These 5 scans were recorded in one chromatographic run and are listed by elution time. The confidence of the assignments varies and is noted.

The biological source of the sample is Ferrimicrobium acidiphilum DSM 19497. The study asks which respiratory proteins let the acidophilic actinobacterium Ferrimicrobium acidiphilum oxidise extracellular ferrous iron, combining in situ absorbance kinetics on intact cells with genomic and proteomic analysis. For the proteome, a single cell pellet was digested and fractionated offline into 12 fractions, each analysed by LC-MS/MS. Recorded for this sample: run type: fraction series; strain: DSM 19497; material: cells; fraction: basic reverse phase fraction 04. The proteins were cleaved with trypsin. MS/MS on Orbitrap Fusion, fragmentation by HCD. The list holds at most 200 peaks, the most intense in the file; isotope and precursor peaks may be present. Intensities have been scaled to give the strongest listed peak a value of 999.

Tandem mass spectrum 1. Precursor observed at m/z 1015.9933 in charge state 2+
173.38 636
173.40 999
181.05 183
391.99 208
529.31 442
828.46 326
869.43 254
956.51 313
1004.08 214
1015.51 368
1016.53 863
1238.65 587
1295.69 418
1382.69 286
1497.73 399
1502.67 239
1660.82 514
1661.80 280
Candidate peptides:
#1 AAEVYDSGPNAQAEVGPVTR	highly likely
Calculated mass: 2029.9705 Da
Precursor mass error: +0.8 ppm
Explained intensity: 47%
Ion assignments: y5 = 529.31 | y8 = 828.46 | y9 = 956.51 | y12 = 1238.65 | y13 = 1295.69 | y14 = 1382.69 | y15 = 1497.73 | b15 = 1502.67 | y16 = 1660.82

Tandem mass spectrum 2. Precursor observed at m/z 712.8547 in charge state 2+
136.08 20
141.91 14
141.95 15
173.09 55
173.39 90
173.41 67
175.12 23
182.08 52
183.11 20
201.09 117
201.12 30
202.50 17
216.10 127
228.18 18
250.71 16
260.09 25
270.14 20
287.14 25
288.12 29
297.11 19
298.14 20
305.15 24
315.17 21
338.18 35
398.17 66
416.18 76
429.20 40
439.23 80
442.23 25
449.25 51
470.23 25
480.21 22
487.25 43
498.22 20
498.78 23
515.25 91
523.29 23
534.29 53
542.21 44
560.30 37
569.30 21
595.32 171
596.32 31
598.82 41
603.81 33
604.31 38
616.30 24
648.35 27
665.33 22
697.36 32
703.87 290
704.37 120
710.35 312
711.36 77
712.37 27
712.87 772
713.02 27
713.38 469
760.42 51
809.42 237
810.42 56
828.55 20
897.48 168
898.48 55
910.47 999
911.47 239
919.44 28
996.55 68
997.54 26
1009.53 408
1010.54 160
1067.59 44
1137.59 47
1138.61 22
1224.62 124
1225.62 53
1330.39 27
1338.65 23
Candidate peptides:
#1 AESQVTVDGVTYR	almost certain
Calculated mass: 1423.6943 Da
Precursor mass error: +0.4 ppm
Explained intensity: 57%
Ion assignments: Y immonium = 136.08 | a2 = 173.09 | y1 = 175.12 | int VT-H2O = 183.11 | b2 = 201.09 | int VT = 201.12 | int SQ = 216.10 | b3 = 288.12 | int SQV = 315.17 | y2 = 338.18 | b4-H2O = 398.17 | b4 = 416.18 | y3 = 439.23 | a5 = 487.25 | b5-NH3 = 498.22 | b5 = 515.25 | y10-H2O²⁺ = 560.30 | y10²⁺ = 569.30 | y5 = 595.32 | y5+i = 596.32 | y11-H2O²⁺ = 603.81 | y11-NH3²⁺ = 604.31 | b6 = 616.30 | b7-H2O = 697.36 | y6 = 710.35 | y6+i = 711.36 | y6+2i = 712.37 | y7 = 809.42 | y7+i = 810.42 | y8 = 910.47 | y8+i = 911.47 | y9 = 1009.53 | y9+i = 1010.54 | y10 = 1137.59 | y11 = 1224.62 | y11+i = 1225.62

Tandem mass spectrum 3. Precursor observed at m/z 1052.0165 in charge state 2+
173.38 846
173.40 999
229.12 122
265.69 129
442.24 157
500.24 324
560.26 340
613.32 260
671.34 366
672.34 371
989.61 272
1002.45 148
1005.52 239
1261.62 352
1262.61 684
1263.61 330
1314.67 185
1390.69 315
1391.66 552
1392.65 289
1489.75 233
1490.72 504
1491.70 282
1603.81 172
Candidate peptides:
#1 AAEVEIVEGEASFVGPN[Deamidated]EVR	more likely than not
Ion assignments: int EV = 229.12 | b5 = 500.24 | b6 = 613.32 | y6 = 672.34 | y9 = 1005.52 | y12 = 1262.61 | y12+i = 1263.61 | y13 = 1391.66 | y13+i = 1392.65 | y14 = 1490.72 | y15 = 1603.81

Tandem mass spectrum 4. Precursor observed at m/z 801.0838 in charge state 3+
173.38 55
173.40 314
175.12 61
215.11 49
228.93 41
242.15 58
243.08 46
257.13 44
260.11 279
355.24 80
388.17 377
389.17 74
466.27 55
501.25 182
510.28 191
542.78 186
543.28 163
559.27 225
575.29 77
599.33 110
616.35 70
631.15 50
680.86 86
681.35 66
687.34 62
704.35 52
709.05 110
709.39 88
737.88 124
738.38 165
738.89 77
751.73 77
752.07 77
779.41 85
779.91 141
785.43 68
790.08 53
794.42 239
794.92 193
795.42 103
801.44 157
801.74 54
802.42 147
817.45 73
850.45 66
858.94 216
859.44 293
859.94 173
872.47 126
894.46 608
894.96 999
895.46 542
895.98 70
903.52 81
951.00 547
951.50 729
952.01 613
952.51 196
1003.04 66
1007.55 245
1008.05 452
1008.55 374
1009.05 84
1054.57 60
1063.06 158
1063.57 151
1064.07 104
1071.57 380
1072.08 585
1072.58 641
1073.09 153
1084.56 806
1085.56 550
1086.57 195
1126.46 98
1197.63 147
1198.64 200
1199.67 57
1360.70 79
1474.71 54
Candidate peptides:
#1 MQQLLAQ[Deamidated]LNYLPDSFKPTHR	almost certain
Calculated mass: 2400.2260 Da
Precursor mass error: +1.5 ppm
Explained intensity: 82%
Ion assignments: y1 = 175.12 | int QL = 242.15 | b2-NH3 = 243.08 | int QQ = 257.13 | b2 = 260.11 | b3 = 388.17 | b3+i = 389.17 | b4 = 501.25 | y4 = 510.28 | y9²⁺ = 542.78 | y9²⁺+i = 543.28 | int PDSFK = 575.29 | y10²⁺ = 599.33 | y11²⁺ = 680.86 | y12²⁺ = 737.88 | y12²⁺+i = 738.38 | y6 = 785.43 | y13²⁺ = 794.42 | y13²⁺+i = 794.92 | y13²⁺+2i = 795.42 | y14²⁺ = 858.94 | y14²⁺+i = 859.44 | y14²⁺+2i = 859.94 | y7 = 872.47 | y15²⁺ = 894.46 | y15²⁺+i = 894.96 | y15²⁺+2i = 895.46 | y16²⁺ = 951.00 | y16²⁺+i = 951.50 | y16²⁺+2i = 952.01 | y16²⁺+3i = 952.51 | y17²⁺ = 1007.55 | y17²⁺+i = 1008.05 | y17²⁺+2i = 1008.55 | y17²⁺+3i = 1009.05 | y18-NH3²⁺ = 1063.06 | y18-NH3²⁺+i = 1063.57 | y18-NH3²⁺+2i = 1064.07 | y18²⁺ = 1071.57 | y18²⁺+i = 1072.08 | y18²⁺+2i = 1072.58 | y18²⁺+3i = 1073.09 | y9 = 1084.56 | y9+i = 1085.56 | y9+2i = 1086.57 | y10 = 1197.63 | y10+i = 1198.64 | y11 = 1360.70

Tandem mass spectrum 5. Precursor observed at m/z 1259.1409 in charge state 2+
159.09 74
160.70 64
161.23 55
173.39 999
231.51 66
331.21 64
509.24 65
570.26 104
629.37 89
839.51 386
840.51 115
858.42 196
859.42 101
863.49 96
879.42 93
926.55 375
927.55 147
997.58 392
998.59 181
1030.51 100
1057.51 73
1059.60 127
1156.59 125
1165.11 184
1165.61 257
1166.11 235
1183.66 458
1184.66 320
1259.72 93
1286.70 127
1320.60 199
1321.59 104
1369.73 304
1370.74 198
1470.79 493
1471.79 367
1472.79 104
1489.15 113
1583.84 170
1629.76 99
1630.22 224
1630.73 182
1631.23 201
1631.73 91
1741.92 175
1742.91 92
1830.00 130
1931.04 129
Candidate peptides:
#1 TSPSGSATSGTITWWASPIAQVGVR	highly likely
Calculated mass: 2516.2660 Da
Precursor mass error: +0.5 ppm
Explained intensity: 59%
Ion assignments: W immonium = 159.09 | y3 = 331.21 | b7-H2O = 570.26 | y6 = 629.37 | y8 = 839.51 | y8+i = 840.51 | y9 = 926.55 | y9+i = 927.55 | y10 = 997.58 | y10+i = 998.59 | y23-NH3²⁺ = 1156.59 | y23²⁺ = 1165.11 | y23²⁺+i = 1165.61 | y23²⁺+2i = 1166.11 | y11 = 1183.66 | y11+i = 1184.66 | y12 = 1369.73 | y12+i = 1370.74 | y13 = 1470.79 | y13+i = 1471.79 | y13+2i = 1472.79 | y14 = 1583.84 | y16 = 1741.92 | y16+i = 1742.91